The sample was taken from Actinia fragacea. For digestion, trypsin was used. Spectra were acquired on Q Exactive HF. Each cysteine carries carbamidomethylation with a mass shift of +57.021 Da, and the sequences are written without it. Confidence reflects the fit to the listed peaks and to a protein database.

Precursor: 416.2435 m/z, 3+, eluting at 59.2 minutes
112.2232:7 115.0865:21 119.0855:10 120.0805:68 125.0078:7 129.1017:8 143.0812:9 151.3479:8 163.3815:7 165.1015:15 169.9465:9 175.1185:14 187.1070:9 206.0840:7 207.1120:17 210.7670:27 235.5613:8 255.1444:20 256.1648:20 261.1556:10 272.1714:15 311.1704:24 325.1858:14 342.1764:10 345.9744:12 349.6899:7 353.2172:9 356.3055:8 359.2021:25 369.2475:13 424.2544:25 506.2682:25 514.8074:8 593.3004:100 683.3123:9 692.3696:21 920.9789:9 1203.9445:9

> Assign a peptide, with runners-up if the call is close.
AAILSVVSFSPR
Conf.: 99%

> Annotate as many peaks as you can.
[(115.0865, "a2"), (120.0805, "imm F"), (143.0812, "b2"), (175.1185, "y1"), (187.1070, "SV internal"), (255.1444, "y2-NH3"), (256.1648, "b3"), (272.1714, "y2"), (342.1764, "y3-NH3"), (359.2021, "y3"), (369.2475, "b4"), (506.2682, "y4"), (593.3004, "y5"), (692.3696, "y6")]